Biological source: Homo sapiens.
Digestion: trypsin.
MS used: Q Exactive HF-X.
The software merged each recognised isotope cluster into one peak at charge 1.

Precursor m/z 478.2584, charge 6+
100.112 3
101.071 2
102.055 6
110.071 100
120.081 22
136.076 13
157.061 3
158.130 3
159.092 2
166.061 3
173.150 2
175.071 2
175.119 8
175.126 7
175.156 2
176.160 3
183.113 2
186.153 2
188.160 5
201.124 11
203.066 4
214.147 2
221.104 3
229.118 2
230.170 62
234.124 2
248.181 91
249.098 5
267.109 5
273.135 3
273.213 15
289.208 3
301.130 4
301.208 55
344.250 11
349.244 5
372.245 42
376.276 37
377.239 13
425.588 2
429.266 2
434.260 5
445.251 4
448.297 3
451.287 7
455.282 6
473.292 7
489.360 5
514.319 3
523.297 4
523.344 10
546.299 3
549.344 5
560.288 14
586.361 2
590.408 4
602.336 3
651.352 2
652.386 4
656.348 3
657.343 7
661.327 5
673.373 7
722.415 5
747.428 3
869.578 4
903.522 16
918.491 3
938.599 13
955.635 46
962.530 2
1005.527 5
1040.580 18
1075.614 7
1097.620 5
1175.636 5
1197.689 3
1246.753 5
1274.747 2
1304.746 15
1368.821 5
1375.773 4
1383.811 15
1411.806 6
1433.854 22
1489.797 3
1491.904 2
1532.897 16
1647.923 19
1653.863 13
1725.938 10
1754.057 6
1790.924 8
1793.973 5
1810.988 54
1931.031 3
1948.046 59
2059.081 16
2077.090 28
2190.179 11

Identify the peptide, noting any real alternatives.
[+229.1629]-AATSDLEHYDK[+229.1629]TRHEEFK[+229.1629], very high

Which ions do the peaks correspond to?
110.071  imm H
230.170  cleaved tag
1948.046  y11
301.208  b1
1810.988  y10
372.245  b2
376.276  y1
2077.090  y12
120.081  imm F
1647.923  y9
2059.081  y12-H2O
1532.897  y8
273.213  a1
136.076  imm Y
344.250  a2
201.124  internal DL-CO
2190.179  y13
523.344  y2
1790.924  b12
473.292  b3
657.343  b5-H2O
455.282  b3-H2O
102.055  imm E
267.109  internal EH
1175.636  y7
249.098  internal EH-H2O
1793.973  y10-NH3
301.130  internal HY
652.386  y3
203.066  internal SD
1931.031  y11-NH3
273.135  internal HY-CO
918.491  y5
175.071  internal SD-CO
229.118  internal DL

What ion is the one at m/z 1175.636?
The peak at m/z 1175.636 is the ion y7, which here means the last 7 residues (TRHEEFK), charge 1+.

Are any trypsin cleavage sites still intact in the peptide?
Cleavage did not occur after K11 and R13; the total is 2.

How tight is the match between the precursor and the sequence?
Taking 478.2585 as the calculated m/z, the error equals -0.2 ppm.

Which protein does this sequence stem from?
Nucleobindin-2 (NUCB2, P80303), residues 161 to 178.